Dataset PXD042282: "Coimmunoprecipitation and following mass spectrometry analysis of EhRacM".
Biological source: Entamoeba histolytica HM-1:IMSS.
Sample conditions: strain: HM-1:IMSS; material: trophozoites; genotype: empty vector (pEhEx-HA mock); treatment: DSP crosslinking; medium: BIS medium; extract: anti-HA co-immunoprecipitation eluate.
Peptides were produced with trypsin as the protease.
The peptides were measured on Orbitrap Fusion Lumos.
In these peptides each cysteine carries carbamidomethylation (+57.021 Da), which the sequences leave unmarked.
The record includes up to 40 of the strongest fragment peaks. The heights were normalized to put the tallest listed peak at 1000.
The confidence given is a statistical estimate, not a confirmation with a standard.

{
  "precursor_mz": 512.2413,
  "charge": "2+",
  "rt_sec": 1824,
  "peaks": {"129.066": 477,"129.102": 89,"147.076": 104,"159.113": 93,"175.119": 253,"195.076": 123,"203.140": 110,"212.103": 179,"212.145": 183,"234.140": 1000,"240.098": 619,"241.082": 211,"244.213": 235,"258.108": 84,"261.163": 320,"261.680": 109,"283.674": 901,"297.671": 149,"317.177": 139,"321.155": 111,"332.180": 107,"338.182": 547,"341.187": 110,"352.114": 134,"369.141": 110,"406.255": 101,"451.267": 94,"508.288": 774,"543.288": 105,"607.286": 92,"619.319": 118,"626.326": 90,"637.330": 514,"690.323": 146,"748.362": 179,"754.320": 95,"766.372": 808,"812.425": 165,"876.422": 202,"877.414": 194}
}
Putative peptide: EQEEGIYR
Est. probability: 99%
Molecular formula: C43H66N12O17; Mass error: +1.1 ppm; Backbone bonds with an ion: 6 of 7; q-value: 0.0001; Protein match: Fe-hydrogenase, putative (EHI_005060, A0A8U0WQ60); Protein positions: 53-60; Protein's organism: Entamoeba histolytica; Observed mass: 1022.468 Da; Residues the ladder does not order: E1-Q2
Assigned peaks: [(175.12, "y1"), (240.10, "b2-H2O"), (241.08, "b2-NH3"), (258.11, "b2"), (321.16, "y2-NH3"), (338.18, "y2"), (369.14, "b3-H2O"), (451.27, "y3"), (508.29, "y4"), (619.32, "y5-H2O"), (637.33, "y5"), (748.36, "y6-H2O"), (766.37, "y6"), (876.42, "y7-H2O")]